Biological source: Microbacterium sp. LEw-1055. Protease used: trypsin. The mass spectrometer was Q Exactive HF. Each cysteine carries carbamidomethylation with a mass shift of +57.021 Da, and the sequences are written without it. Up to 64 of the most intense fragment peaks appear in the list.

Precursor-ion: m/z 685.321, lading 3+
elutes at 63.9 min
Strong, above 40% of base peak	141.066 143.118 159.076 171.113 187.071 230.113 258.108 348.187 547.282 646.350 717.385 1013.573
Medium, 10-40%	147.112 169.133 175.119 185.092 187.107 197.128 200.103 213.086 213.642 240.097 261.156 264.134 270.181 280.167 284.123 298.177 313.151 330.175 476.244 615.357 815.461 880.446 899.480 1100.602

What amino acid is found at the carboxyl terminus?
Lysine, symbol K.

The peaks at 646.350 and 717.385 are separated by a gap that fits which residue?
gap=71.035; residue=alanine (A); residue mass=71.037

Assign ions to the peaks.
{"147.112": "y1", "261.156": "y3", "348.187": "y4", "476.244": "y5", "547.282": "y6", "646.350": "y7", "717.385": "y8", "880.446": "y9", "187.071": "b2", "258.108": "b3", "187.107": "y2-NH3", "330.175": "y4-H2O", "240.097": "b3-H2O", "159.076": "a2", "230.113": "a3", "143.118": "AV-CO internal", "169.133": "PV-CO internal", "171.113": "AV internal", "185.092": "SP internal", "197.128": "PV internal", "200.103": "AQ internal", "280.167": "PVT-H2O internal", "298.177": "PVT internal"}

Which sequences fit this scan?
#1 ADAMSADSPVTQYAVAQSGGK (confidence 0.99)

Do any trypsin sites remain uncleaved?
Count: 0.

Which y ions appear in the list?
y1, y3, y4, y5, y6, y7, y8 and y9.

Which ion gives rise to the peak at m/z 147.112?
The identity of the m/z 147.112 peak is y1: the last residue (K), charge 1+.